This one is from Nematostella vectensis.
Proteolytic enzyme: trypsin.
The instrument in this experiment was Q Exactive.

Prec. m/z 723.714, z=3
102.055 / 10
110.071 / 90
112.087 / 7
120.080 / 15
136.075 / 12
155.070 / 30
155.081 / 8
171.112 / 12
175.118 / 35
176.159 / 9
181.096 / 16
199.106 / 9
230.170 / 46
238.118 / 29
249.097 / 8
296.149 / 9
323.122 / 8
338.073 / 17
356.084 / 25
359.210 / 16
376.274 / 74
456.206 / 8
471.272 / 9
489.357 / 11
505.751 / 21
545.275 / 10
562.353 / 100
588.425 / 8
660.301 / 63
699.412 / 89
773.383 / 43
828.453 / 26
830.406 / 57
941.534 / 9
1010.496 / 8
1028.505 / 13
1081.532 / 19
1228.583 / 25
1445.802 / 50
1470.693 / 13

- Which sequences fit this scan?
  (+229.16)-EADDIGPTAELEHWK(+229.16) [99%]

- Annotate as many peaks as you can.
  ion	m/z
y1 +K(+229.16)	376.274
y2 +W	562.353
y3 +H	699.412
y4 +E	828.453
y5 +L	941.534
y5^2	471.272
b1 +(+229.16)-E	359.210
b3 +AD	545.275
b4 +D	660.301
b5 +I	773.383
b6 +G	830.406
b8 +PT	1028.505
b10 +AE	1228.583
b8-H2O	1010.496
b9-H2O	1081.532
int. GP	155.081
int. IG	171.112
int. PT-H2O	181.096
int. PT	199.106
E immonium	102.055
H immonium	110.071
intact tag	230.170